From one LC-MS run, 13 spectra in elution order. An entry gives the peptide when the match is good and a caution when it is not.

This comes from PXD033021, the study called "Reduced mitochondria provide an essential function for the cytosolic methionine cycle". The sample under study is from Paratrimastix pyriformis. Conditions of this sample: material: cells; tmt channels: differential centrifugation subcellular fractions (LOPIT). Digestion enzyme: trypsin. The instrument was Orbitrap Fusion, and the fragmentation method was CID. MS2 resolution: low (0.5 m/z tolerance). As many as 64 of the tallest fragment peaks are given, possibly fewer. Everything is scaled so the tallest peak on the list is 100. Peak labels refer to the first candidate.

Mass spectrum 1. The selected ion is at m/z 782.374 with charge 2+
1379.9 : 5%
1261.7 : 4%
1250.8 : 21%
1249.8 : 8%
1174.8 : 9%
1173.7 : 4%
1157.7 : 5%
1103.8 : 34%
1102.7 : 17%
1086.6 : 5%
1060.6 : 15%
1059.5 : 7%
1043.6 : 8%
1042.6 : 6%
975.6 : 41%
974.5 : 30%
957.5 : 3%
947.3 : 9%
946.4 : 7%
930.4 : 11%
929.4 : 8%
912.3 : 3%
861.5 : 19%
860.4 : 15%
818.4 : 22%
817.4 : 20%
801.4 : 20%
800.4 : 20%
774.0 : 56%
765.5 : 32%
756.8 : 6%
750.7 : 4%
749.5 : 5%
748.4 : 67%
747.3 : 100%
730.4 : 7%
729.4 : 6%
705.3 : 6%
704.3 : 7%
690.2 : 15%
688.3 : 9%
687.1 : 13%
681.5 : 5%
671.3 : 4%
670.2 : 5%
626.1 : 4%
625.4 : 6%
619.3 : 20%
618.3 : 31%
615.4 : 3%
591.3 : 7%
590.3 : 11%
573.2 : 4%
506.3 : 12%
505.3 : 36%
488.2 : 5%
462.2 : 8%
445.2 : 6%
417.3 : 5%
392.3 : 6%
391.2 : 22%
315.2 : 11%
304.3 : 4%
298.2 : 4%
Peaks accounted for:
304.3	y2
391.2	y3
505.3	y4
618.3	y5
747.3	y6
860.4	y7
974.5	y8
1102.7	y9
1249.8	y10
625.4	y10(2+)
690.2	y11(2+)
315.2	b3
462.2	b4
590.3	b5
704.3	b6
817.4	b7
946.4	b8
1059.5	b9
488.2	y4-17
729.4	y6-18
730.4	y6-17
957.5	y8-17
298.2	b3-17
445.2	b4-17
573.2	b5-17
800.4	b7-17
929.4	b8-17
1042.6	b9-17
392.3	y3 M+1
506.3	y4 M+1
Peptide candidates:
#1 ANEFQNIELNSER (secure, 99%)

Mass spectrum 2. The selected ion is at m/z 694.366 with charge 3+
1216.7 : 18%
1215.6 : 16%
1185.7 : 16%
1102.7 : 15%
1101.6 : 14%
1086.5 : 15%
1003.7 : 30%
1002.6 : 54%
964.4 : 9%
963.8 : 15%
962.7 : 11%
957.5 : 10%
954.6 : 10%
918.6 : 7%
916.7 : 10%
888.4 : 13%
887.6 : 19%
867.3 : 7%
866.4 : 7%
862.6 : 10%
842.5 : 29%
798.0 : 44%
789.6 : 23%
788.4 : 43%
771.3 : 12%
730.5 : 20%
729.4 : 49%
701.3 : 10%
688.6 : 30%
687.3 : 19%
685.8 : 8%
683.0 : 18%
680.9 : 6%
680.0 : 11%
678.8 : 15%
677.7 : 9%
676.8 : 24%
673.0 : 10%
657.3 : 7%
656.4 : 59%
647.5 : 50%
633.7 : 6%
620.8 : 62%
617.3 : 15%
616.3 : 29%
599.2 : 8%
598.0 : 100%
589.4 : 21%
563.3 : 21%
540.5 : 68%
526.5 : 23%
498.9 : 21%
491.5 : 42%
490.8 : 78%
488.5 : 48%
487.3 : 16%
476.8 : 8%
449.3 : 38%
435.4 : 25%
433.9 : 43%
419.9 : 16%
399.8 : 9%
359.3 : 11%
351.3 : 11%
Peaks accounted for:
359.3	y3
487.3	y4
687.3	y6
788.4	y7
887.6	y8
1002.6	y9
1101.6	y10
1215.6	y11
676.8	y12(2+)
729.4	b4
866.4	b5
433.9	b5(2+)
490.8	b6(2+)
540.5	b7(2+)
598.0	b8(2+)
647.5	b9(2+)
918.6	b14(2+)
435.4	y8-18(2+)
616.3	y5 or b3
688.6	parent-18(3+)
730.5	b4 M+1
888.4	y8 M+1
1003.7	y9 M+1
Peptide candidates:
#1 [TMT6plex]-EEQIHNVDVTAQ[Deamidated]QIAR (probable, 95%)

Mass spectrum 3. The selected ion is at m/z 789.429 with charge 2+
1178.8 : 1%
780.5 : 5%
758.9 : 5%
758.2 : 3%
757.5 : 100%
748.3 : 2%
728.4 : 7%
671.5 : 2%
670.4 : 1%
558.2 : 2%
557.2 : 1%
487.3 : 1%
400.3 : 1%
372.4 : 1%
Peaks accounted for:
400.3	b2
487.3	b3
671.5	b5
372.4	a2
780.5	parent-18(2+)
Peptide candidates:
#1 [TMT6plex]-GISAIDVM[Oxidation]NSVAR (probable, 90%)

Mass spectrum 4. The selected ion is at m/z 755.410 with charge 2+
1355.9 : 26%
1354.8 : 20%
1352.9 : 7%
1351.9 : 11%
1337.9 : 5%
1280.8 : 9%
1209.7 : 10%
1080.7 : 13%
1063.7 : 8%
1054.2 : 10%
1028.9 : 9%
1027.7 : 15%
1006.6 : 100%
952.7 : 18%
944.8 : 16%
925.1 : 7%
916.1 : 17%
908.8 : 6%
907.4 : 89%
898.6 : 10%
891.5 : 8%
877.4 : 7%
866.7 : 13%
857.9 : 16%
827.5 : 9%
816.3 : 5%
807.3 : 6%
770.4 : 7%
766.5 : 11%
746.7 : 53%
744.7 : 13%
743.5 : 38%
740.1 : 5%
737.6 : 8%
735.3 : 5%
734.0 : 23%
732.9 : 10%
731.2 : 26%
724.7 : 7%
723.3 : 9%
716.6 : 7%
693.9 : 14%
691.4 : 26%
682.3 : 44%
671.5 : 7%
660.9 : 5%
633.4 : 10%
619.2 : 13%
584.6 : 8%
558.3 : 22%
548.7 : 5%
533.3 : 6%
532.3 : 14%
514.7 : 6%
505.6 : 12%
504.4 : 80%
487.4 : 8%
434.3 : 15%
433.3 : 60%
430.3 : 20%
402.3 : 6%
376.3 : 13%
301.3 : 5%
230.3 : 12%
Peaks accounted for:
504.4	y2
619.2	y3
766.5	y4
952.7	y5
1080.7	y6
1209.7	y7
301.3	b1
430.3	b2
558.3	b3
891.5	b5
1006.6	b6
682.3	b7(2+)
487.4	y2-17
1063.7	y6-17
402.3	a2
716.6	a4
746.7	parent-18(2+)
Peptide candidates:
#1 [TMT6plex]-AQ[Deamidated]QWFDK[TMT6plex]Q (secure, 99%)

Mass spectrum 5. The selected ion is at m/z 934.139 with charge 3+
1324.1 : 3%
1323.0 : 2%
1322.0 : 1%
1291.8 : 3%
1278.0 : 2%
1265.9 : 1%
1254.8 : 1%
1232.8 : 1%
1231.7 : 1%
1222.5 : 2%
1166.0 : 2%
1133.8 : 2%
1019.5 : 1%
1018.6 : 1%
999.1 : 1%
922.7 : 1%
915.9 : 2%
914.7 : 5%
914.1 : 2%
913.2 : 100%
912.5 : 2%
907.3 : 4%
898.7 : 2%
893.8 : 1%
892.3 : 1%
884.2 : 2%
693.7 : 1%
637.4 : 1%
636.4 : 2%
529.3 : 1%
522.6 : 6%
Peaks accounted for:
522.6	y8(2+)
1222.5	y21(2+)
Peptide candidates:
#1 [TMT6plex]-QLGM[Oxidation]ETLPGLEVQDEQQ[Deamidated]ETRPR (outside chance, 30%)
#2 [TMT6plex]-QLGM[Oxidation]ETLPGLEVQDEQ[Deamidated]QETRPR (outside chance, 30%)
#3 [TMT6plex]-QLGM[Oxidation]ETLPGLEVQ[Deamidated]DEQQETRPR (outside chance, 20%)
The site of the modification is ambiguous.

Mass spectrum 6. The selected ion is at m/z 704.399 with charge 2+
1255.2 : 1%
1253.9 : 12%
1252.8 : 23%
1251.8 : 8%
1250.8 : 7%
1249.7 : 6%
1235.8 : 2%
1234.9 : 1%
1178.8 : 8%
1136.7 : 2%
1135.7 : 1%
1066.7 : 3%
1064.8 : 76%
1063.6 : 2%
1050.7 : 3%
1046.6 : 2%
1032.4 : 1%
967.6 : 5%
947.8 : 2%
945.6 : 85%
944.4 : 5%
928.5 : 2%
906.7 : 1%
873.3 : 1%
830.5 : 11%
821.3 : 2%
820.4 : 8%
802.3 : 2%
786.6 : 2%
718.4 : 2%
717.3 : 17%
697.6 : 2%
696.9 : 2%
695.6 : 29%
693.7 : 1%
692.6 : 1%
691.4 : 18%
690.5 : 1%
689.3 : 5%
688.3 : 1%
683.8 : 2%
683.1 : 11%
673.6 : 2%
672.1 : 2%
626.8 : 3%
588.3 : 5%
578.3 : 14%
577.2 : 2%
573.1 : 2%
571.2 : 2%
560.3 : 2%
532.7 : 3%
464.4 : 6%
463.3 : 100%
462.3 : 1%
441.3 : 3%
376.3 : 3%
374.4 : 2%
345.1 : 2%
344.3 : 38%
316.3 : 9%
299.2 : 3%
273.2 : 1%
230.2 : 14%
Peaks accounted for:
376.3	y1
463.3	y2
578.3	y3
691.4	y4
820.4	y5
967.6	y6
1064.8	y7
532.7	y7(2+)
344.3	b1
441.3	b2
588.3	b3
717.3	b4
830.5	b5
945.6	b6
673.6	y4-18
1046.6	y7-18
316.3	a1
689.3	a4
695.6	parent-18(2+)
464.4	y2 M+1
692.6	y4 M+1
718.4	b4 M+1
821.3	y5 M+1
Peptide candidates:
#1 [TMT6plex]-NPFQ[Deamidated]LDSK[TMT6plex] (secure, 99%)

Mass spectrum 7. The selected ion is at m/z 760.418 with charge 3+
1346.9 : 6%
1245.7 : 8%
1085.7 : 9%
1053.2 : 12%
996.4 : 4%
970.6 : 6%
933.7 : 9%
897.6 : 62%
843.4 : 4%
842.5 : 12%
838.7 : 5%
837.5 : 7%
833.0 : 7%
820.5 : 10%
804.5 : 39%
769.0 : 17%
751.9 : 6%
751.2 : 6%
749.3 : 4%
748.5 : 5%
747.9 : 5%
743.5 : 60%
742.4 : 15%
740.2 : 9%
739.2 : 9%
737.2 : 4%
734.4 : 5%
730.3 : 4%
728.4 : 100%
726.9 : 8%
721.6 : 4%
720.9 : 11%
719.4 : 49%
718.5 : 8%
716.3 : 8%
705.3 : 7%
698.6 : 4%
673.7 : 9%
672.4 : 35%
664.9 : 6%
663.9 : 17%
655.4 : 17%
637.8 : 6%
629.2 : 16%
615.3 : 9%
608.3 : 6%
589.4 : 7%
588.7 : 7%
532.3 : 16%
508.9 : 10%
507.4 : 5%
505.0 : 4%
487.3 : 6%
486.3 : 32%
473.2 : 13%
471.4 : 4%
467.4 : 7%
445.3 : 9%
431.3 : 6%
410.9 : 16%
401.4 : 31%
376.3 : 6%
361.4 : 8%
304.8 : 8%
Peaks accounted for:
486.3	y4
615.3	y5
672.4	y6
743.5	y7
842.5	y8
970.6	y9
1085.7	y10
1245.7	y11
673.7	y12(2+)
730.3	y13(2+)
471.4	b2
608.3	b3
304.8	b3(2+)
361.4	b4(2+)
820.5	b5
410.9	b5(2+)
933.7	b6
467.4	b6(2+)
719.4	b10(2+)
769.0	b11(2+)
804.5	b12(2+)
833.0	b13(2+)
897.6	b14(2+)
1053.2	b17(2+)
655.4	b9(2+) or y6-17
487.3	y4 M+1
843.4	y8 M+1
Peptide candidates:
#1 [TMT6plex]-QIHIVLTC[Carbamidomethyl]N[Deamidated]QVAGEPTIR (probable, 90%)
#2 [TMT6plex]-QIHIVLTC[Carbamidomethyl]NQ[Deamidated]VAGEPTIR (outside chance, 5%)
The site of the modification is ambiguous.

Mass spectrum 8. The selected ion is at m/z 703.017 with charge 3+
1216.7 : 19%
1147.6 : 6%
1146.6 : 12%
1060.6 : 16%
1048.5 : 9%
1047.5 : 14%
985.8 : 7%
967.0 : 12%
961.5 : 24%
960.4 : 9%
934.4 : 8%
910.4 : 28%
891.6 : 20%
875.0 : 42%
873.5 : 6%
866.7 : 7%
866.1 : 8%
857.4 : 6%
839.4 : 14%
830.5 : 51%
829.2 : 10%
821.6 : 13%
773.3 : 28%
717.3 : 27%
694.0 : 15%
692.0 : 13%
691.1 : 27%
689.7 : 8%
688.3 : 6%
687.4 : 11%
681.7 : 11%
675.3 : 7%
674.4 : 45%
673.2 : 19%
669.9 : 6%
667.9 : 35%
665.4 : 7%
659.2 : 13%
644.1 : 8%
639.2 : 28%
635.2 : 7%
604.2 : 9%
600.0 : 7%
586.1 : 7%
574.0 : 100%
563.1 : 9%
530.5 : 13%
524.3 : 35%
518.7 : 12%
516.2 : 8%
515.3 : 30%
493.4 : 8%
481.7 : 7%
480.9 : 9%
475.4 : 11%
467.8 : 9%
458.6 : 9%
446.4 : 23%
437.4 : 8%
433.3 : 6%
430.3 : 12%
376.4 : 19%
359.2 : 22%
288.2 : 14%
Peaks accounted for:
288.2	y2
359.2	y3
430.3	y4
674.4	y6
773.3	y7
830.5	y8
961.5	y9
1060.6	y10
604.2	b3
934.4	b6
1047.5	b7
524.3	b7(2+)
1146.6	b8
574.0	b8(2+)
639.2	b9(2+)
667.9	b10(2+)
717.3	b11(2+)
839.4	b13(2+)
875.0	b14(2+)
910.4	b15(2+)
967.0	b16(2+)
866.1	b14-18(2+)
675.3	y6 M+1
1048.5	b7 M+1
1147.6	b8 M+1
Peptide candidates:
#1 [TMT6plex]-DVC[Carbamidomethyl]DNTIVMGVN[Deamidated]EAALR (probable, 95%)

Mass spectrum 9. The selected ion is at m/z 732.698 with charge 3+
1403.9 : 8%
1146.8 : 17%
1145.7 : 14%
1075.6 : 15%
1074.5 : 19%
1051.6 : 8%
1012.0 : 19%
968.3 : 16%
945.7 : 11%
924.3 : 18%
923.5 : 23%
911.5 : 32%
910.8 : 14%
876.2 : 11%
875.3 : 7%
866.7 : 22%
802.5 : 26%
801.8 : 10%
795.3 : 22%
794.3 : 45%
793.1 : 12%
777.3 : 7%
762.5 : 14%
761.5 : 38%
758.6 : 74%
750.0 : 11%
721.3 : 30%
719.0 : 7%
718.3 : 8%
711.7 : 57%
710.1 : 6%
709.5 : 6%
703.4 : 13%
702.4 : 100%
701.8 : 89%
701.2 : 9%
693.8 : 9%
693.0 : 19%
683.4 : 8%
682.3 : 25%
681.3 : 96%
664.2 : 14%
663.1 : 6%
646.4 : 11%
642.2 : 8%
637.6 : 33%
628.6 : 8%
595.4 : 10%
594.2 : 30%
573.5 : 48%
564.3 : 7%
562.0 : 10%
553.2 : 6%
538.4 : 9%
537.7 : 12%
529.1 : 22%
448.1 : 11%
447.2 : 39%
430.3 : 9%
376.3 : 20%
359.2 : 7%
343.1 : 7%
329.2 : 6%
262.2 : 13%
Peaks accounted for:
262.2	y2
376.3	y3
447.2	y4
594.2	y5
681.3	y6
794.3	y7
923.5	y8
562.0	y10(2+)
718.3	y13(2+)
343.1	b1
646.4	b3
761.5	b4
1074.5	b7
537.7	b7(2+)
1145.7	b8
573.5	b8(2+)
637.6	b9(2+)
701.8	b10(2+)
758.6	b11(2+)
801.8	b12(2+)
875.3	b13(2+)
910.8	b14(2+)
968.3	b15(2+)
359.2	y3-17
664.2	y6-17
777.3	y7-17
709.5	y13-18(2+)
564.3	b8-18(2+)
693.0	b10-18(2+)
793.1	b12-18(2+)
448.1	y4 M+1
595.4	y5 M+1
682.3	y6 M+1
762.5	b4 M+1
795.3	y7 M+1
1075.6	b7 M+1
Peptide candidates:
#1 [TMT6plex]-IW[Trp->Kynurenin]LDPSEAQEISM[Oxidation]ANSR (favoured, 80%)

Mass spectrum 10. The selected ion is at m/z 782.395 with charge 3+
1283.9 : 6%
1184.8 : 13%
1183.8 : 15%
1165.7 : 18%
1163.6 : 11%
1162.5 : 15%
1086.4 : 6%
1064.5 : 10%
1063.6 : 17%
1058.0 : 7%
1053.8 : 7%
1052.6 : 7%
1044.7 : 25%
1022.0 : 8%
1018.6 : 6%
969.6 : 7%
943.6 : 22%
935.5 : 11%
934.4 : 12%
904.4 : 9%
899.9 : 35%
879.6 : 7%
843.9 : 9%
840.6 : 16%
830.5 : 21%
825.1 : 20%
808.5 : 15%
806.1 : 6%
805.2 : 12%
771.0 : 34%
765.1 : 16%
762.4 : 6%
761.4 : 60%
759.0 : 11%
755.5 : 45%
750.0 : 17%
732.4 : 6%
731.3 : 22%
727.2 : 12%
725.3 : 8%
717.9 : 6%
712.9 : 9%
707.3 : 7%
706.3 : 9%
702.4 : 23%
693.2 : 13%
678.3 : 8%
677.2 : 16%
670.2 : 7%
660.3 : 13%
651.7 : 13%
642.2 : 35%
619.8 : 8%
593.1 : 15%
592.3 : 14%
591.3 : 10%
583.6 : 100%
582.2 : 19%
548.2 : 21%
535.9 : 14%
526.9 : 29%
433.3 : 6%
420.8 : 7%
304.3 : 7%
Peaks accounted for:
304.3	y2
433.3	y3
548.2	y4
677.2	y5
805.2	y6
934.4	y7
1063.6	y8
1162.5	y9
582.2	y9(2+)
840.6	b5
969.6	b6
1183.8	b8
592.3	b8(2+)
642.2	b9(2+)
771.0	b11(2+)
899.9	b13(2+)
660.3	y5-17
1052.6	b7-18
583.6	b8-18(2+)
678.3	y5 M+1
806.1	y6 M+1
1064.5	y8 M+1
1163.6	y9 M+1
1184.8	b8 M+1
Peptide candidates:
#1 [TMT6plex]-IQQQIETIVEEQQ[Deamidated]DEER (probable, 95%)

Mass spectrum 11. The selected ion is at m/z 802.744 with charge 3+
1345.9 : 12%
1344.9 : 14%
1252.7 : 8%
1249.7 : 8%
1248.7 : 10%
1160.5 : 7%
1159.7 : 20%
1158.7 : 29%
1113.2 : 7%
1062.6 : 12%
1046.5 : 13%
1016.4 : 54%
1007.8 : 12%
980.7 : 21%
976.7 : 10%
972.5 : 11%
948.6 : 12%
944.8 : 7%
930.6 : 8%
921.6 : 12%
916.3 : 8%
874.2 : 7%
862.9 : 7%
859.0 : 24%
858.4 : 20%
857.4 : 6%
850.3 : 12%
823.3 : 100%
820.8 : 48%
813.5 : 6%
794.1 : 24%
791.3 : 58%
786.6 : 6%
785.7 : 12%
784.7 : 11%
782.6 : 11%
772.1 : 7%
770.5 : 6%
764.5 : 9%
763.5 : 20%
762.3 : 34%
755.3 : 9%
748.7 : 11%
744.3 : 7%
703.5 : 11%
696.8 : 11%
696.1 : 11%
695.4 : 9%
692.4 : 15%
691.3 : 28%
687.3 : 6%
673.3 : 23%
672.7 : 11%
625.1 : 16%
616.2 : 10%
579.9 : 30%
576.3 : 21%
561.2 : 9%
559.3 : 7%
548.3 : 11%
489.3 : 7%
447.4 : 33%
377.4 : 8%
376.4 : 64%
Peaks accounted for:
376.4	y1
447.4	y2
576.3	y3
691.3	y4
762.3	y5
948.6	y6
1062.6	y7
1248.7	y8
625.1	y8(2+)
794.1	y11(2+)
874.2	y12(2+)
1158.7	b8
579.9	b8(2+)
1344.9	b9
823.3	b11(2+)
858.4	b12(2+)
980.7	b14(2+)
1016.4	b15(2+)
930.6	y6-18
377.4	y1 M+1
692.4	y4 M+1
763.5	y5 M+1
1159.7	b8 M+1
1249.7	y8 M+1
1345.9	b9 M+1
Peptide candidates:
#1 [TMT6plex]-TIDTC[Carbamidomethyl]PQIWNWADQ[Deamidated]AK[TMT6plex] (secure, 99%)

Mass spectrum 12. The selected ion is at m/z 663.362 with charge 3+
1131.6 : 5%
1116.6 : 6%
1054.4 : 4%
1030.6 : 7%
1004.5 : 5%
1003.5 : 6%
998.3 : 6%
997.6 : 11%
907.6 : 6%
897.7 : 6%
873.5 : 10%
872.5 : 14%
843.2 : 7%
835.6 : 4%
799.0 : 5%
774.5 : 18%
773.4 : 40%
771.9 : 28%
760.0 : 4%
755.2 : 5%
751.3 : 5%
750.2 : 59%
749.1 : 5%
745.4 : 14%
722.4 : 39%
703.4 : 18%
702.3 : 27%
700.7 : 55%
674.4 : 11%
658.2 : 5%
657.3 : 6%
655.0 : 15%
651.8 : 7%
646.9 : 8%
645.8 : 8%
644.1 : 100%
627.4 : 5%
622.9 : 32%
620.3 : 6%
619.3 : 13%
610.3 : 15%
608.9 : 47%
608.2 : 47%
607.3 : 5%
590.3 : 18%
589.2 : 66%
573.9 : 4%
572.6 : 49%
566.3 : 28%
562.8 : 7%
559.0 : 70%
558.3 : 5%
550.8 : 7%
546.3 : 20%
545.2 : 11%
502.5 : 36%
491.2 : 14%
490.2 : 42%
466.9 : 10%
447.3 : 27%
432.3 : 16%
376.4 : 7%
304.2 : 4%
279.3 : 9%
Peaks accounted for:
304.2	y2
490.2	y4
589.2	y5
702.3	y6
773.4	y7
872.5	y8
466.9	b6(2+)
1003.5	b7
502.5	b7(2+)
1116.6	b8
559.0	b8(2+)
608.2	b9(2+)
644.1	b10(2+)
700.7	b11(2+)
750.2	b12(2+)
907.6	b15(2+)
774.5	y7 M+1
873.5	y8 M+1
1004.5	b7 M+1
Peptide candidates:
#1 [TMT6plex]-M[Oxidation]NVLNDALVAIVN[Deamidated]AER (probable, 90%)

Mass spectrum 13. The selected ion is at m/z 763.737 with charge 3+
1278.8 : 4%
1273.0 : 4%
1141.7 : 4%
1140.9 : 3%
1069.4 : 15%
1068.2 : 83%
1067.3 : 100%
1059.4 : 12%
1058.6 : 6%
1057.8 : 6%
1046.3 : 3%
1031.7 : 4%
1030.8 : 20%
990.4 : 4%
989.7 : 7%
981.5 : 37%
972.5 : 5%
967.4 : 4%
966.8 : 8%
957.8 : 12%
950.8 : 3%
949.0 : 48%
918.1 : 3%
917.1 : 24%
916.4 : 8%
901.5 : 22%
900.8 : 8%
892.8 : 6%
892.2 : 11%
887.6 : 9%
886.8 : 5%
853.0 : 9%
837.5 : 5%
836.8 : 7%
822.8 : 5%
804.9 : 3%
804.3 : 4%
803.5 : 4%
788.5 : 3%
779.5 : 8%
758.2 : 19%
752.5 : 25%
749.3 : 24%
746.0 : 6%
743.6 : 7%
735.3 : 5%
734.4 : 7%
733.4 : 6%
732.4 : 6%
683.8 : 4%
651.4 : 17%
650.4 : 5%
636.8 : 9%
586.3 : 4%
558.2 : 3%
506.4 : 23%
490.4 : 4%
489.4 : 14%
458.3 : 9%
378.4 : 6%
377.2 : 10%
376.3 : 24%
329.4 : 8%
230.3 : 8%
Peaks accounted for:
376.3	y1
489.4	y2
732.4	y4
803.5	y5
989.7	y6
636.8	y8(2+)
743.6	y10(2+)
981.5	y15(2+)
329.4	b1
458.3	b2
586.3	b4
957.8	b15(2+)
892.2	b14-18(2+)
887.6	b7-18 or y13(2+)
758.2	parent-18(3+)
490.4	y2 M+1
Peptide candidates:
#1 [TMT6plex]-VEGAFATIMEWANEIK[TMT6plex] + a sodium ion in place of a proton (+21.982 Da) (site open) (probable, 90%)